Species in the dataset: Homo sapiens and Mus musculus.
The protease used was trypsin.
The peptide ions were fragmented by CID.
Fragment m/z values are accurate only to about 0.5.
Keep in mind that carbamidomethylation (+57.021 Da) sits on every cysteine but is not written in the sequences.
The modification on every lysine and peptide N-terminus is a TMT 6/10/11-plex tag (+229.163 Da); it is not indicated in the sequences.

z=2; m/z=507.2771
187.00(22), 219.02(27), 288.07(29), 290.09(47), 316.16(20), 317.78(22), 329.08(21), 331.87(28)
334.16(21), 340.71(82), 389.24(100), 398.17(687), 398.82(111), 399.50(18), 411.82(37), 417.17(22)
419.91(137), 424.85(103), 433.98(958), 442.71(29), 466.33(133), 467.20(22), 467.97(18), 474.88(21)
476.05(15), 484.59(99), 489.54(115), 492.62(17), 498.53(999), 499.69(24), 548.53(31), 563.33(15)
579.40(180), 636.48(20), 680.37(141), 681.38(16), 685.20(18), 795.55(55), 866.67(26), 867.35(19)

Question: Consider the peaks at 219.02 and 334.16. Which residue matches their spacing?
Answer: The peaks are 115.14 apart, matching aspartate (D) with residue mass 115.03.

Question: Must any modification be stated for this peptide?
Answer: Modifications to report: none.

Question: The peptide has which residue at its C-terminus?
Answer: Glutamate, written E.

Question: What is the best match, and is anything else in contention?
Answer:
#1 VHLTDAE 98%

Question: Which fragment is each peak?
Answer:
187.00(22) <unassigned>, 219.02(27) <y2>, 288.07(29) <unassigned>, 290.09(47) <unassigned>, 316.16(20) <y3-18>, 317.78(22) <unassigned>, 329.08(21) <b1>, 331.87(28) <unassigned>
334.16(21) <y3>, 340.71(82) <b4^2+>, 389.24(100) <unassigned>, 398.17(687) <b5^2+>, 398.82(111) <unassigned>, 399.50(18) <unassigned>, 411.82(37) <unassigned>, 417.17(22) <y4-18>
419.91(137) <unassigned>, 424.85(103) <b6-18^2+>, 433.98(958) <b6^2+>, 442.71(29) <unassigned>, 466.33(133) <b2>, 467.20(22) <b2 isotope>, 467.97(18) <unassigned>, 474.88(21) <unassigned>
476.05(15) <unassigned>, 484.59(99) <unassigned>, 489.54(115) <unassigned>, 492.62(17) <unassigned>, 498.53(999) <precursor-18^2+>, 499.69(24) <unassigned>, 548.53(31) <unassigned>, 563.33(15) <unassigned>
579.40(180) <b3>, 636.48(20) <unassigned>, 680.37(141) <b4>, 681.38(16) <b4 isotope>, 685.20(18) <unassigned>, 795.55(55) <b5>, 866.67(26) <b6>, 867.35(19) <unassigned>